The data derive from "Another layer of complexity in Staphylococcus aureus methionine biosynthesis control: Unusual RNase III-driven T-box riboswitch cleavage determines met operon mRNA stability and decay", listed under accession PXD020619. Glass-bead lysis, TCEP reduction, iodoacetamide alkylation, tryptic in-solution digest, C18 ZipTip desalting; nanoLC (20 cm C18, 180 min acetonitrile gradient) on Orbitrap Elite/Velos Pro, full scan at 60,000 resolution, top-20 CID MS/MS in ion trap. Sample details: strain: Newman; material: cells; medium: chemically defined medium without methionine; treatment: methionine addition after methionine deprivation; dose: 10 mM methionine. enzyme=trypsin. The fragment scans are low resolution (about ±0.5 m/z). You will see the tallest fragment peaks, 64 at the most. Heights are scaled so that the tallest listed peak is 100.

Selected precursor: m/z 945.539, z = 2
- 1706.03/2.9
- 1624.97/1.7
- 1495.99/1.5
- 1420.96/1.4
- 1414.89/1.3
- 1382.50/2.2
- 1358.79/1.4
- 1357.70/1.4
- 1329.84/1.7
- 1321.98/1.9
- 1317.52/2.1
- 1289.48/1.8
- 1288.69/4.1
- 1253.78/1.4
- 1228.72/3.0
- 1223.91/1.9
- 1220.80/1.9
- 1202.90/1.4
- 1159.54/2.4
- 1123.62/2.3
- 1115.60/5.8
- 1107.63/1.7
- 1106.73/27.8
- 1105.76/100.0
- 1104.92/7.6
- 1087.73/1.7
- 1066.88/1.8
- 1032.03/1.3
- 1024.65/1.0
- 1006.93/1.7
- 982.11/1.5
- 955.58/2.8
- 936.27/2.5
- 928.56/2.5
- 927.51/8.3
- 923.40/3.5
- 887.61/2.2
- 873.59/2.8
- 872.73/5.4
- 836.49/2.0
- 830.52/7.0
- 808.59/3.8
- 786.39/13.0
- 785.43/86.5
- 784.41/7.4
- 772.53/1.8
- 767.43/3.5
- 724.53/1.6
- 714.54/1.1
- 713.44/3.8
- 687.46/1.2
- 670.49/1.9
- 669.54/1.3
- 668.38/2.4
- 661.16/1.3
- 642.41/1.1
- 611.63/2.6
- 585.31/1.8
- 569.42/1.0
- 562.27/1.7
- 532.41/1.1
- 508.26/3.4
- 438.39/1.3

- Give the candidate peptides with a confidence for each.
  1. VR(+10.01)EAGFDPAAVVVVATIR(+10.01), probability 99%

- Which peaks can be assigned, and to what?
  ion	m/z
y5	569.42
y6	668.38
y6+i	669.54
b7-H2O	767.43
b7	785.43
b7+i	786.39
y11	1105.76
y11+i	1106.73
b11	1123.62
b17	1706.03

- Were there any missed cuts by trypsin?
  Count: 0.

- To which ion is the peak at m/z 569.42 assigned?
  m/z 569.42 represents y5, namely the last 5 residues (VATIR), charge 1+.

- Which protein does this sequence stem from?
  Formate--tetrahydrofolate ligase (fhs, A6QHR5), residues 315 to 332.